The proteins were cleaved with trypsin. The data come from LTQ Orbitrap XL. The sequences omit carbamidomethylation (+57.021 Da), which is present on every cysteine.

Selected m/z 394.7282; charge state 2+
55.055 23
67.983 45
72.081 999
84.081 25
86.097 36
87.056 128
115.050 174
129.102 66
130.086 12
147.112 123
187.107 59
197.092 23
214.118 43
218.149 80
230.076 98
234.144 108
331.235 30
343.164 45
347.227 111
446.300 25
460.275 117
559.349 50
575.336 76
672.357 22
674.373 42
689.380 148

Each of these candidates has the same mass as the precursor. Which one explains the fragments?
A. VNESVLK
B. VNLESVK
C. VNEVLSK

C - VNEVLSK.

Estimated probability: 99%
Assignments: y1 (147.112); y2 (234.144); y3 (347.227); y4 (446.300); y5 (575.336); y6 (689.380); b2 (214.118); b3 (343.164); y1-18 (129.102); y1-17 (130.086); y6-17 (672.357); b2-17 (197.092); V immonium (72.081); K-17 immonium (84.081); L/I immonium (86.097); N immonium (87.056)
Probable co-eluting peptide: GGDVELAK [z=2] - b2 (115.050); y2 (218.149); b3 (230.076); y3 (331.235); y4 (460.275); y6 (674.373)